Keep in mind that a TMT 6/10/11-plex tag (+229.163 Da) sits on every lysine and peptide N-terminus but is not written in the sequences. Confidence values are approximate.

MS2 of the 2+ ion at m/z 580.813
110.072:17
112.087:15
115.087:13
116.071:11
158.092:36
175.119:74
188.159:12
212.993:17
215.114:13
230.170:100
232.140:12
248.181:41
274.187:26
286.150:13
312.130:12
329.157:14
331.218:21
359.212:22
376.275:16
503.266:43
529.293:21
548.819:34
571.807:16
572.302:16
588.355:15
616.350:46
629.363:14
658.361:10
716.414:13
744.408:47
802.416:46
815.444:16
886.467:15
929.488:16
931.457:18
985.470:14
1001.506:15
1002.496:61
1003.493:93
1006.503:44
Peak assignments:
175.119 → y_1 +R
232.140 → y_2 +G
658.361 → y_6
802.416 → y_8 +GS
359.212 → b_1 +E
503.266 → b_3 +GS
616.350 → b_4 +L
744.408 → b_5 +Q
815.444 → b_6 +A
929.488 → b_7 +N
158.092 → y_1-NH3
215.114 → y_2-NH3
329.157 → y_3-NH3
331.218 → a_1
588.355 → a_4
716.414 → a_5
571.807 → p-H2O 2+
572.302 → p-NH3 2+
112.087 → imm R-NH3
230.170 → cleaved tag
Proposed peptide: EGSLQANGR [99%]
Elemental formula: C44[13C]4H82N15[15N]O17; Calculated monoisotopic mass: 1159.6148 Da; Matched intensity: 54%; Bond coverage: 7 of 8; Stretches of unproven order: G2-S3

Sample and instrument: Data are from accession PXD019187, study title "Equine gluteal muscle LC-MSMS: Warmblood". The sample material stems from Equus caballus. Digestion of the proteins employed trypsin. Instrument of acquisition: Q Exactive HF.